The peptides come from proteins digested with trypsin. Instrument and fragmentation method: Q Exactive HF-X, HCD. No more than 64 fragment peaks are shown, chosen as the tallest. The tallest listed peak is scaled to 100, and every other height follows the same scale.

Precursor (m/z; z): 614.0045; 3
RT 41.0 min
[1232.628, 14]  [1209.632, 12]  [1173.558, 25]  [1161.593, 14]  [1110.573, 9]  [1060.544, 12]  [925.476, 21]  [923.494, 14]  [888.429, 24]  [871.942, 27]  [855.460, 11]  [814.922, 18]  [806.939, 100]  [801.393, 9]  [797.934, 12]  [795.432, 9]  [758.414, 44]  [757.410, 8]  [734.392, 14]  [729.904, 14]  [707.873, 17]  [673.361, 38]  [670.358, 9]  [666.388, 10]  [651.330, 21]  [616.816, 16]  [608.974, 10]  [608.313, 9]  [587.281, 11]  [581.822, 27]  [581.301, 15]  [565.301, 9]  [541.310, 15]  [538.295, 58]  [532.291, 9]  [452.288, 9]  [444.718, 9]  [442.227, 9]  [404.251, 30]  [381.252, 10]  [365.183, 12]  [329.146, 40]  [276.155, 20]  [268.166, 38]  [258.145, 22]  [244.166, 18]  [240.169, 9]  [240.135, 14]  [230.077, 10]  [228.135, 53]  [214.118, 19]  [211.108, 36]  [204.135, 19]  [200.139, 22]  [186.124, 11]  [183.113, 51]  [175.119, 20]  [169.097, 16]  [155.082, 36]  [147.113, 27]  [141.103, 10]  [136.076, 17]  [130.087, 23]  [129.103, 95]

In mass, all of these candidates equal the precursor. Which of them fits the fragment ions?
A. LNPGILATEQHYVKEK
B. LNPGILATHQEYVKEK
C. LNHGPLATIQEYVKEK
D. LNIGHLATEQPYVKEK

The answer is B. Ion types: b and y; matched: 14 for A, 16 for B, 8 for C and 6 for D.

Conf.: high
Fragment matches: y14²⁺ at 806.939, y1-H2O at 129.103, y14³⁺ at 538.295, b2 at 228.135, y13²⁺ at 758.414, internal PGI at 268.166, y11²⁺ at 673.361, internal PG at 155.082, b2-NH3 at 211.108, y3 at 404.251, y1 at 147.113, y1-NH3 at 130.087, y2-H2O at 258.145, a2 at 200.139, y2 at 276.155, immonium Y at 136.076, y10²⁺ at 616.816, y9²⁺ at 581.301, y12²⁺ at 729.904, y9 at 1161.593, y7 at 923.494, y10 at 1232.628, y8 at 1060.544, y14-H2O²⁺ at 797.934, b4-NH3 at 365.183, y5 at 666.388, internal PGIL at 381.252, y6 at 795.432, internal PGILA at 452.288
Likely co-fragmented peptide: VNDVLKGEVSMEHTVGK [z=3] - y2 at 204.135, b2 at 214.118, b3 at 329.146, y5 at 541.310, y6 at 670.358, y7 at 801.393, b8 at 855.460, y8 at 888.429, y11 at 1173.558